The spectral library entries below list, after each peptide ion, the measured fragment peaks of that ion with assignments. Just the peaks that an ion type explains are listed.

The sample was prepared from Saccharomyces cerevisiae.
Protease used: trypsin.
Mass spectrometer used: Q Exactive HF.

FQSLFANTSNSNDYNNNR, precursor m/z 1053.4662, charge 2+
<173.128, 12> int SL-CO
<175.118, 32> y1
<191.118, 7> int FA-CO
<198.087, 12> int QS-H2O
<201.122, 21> int SL
<216.097, 16> int QS
<219.113, 9> int FA
<259.107, 25> b2-NH3
<261.160, 8> int LF
<272.135, 7> y2-NH3
<276.134, 93> b2
<289.160, 13> y2
<311.171, 9> int QSL-H2O
<329.181, 8> int QSL
<330.178, 13> int SLF-H2O
<333.153, 6> int FAN
<345.154, 74> b3-H2O
<346.138, 7> b3-NH3
<348.190, 25> int SLF
<363.165, 50> b3
<386.178, 7> y3-NH3
<403.204, 15> y3
<419.230, 7> int SLFA
<458.238, 18> b4-H2O
<459.223, 13> b4-NH3
<500.223, 10> y4-NH3
<517.246, 34> y4
<663.283, 11> y5-NH3
<680.309, 100> y5
<795.334, 18> y6
<909.376, 19> y7
<996.407, 24> y8
<1093.431, 11> y9-NH3
<1110.457, 27> y9
<1180.459, 12> y10-NH3
<1197.485, 67> y10
<1280.518, 6> y11-H2O
<1281.514, 8> y11-NH3
<1298.530, 43> y11
<1394.570, 7> y12-H2O
<1395.550, 26> y12-NH3
<1412.575, 67> y12
<1465.597, 8> y13-H2O
<1466.573, 24> y13-NH3
<1483.611, 79> y13
<1613.654, 20> y14-NH3
<1630.682, 56> y14
<1743.771, 10> y15
<1813.778, 7> y16-NH3
<1830.790, 23> y16
Confidence in the match: confident